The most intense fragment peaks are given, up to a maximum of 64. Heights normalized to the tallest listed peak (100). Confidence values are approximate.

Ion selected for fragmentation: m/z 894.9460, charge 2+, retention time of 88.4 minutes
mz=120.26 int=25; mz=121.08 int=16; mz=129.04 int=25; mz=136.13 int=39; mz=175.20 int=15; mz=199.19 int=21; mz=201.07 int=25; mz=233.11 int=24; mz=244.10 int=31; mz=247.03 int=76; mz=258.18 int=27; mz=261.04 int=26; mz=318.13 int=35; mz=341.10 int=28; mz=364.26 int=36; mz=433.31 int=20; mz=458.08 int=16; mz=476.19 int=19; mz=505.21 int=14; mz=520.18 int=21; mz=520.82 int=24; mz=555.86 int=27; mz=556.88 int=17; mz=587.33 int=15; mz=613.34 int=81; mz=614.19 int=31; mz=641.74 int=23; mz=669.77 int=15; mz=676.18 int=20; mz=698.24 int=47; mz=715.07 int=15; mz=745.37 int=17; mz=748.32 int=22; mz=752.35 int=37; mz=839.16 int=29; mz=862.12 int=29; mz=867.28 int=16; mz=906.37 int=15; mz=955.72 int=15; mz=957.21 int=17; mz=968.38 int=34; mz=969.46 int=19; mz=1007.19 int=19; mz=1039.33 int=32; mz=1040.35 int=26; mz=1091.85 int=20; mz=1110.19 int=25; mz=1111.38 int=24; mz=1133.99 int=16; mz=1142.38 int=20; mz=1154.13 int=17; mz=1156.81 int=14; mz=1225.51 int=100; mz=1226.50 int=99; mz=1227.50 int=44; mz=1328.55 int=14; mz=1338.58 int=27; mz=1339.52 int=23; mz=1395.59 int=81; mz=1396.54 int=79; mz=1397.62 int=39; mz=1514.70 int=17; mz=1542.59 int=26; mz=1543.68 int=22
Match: ILHPQYSEAADLGFLD
Probability: 0.99
Mods: none; Chemical formula: C82H121N19O26; Calculated mass: 1787.8730 Da; Precursor error: +2.5 ppm; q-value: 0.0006; Precursor neutral mass: 1787.877 Da; Stretches of unproven order: I1-H3, Q5-Y6, S7-E8, L15-D16
Peak identities:
immonium Y 136.13
a2 199.19
y2 247.03
b3 364.26
b9++ 520.18
b10++ 555.86
b11++ 613.34
b12++ 669.77
b13++ 698.24
b6 752.35
b8 968.38
b8 isotope 969.46
b9 1039.33
b9 isotope 1040.35
b11 1225.51
y12 1328.55
b12 1338.58
b12 isotope 1339.52
b13 1395.59
b13 isotope 1396.54
a14 1514.70
b14 1542.59
b14 isotope 1543.68

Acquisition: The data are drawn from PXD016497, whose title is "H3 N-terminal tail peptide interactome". The sample is from Xenopus laevis. Sample conditions: material: egg extract; extract: biotinylated H3.3 N-terminal tail peptide pull-down, streptavidin beads. The protein sample was treated with trypsin for digestion. Instrument: Orbitrap Fusion; fragmentation: HCD. Fragment masses are of low resolution, good to about 0.5 m/z.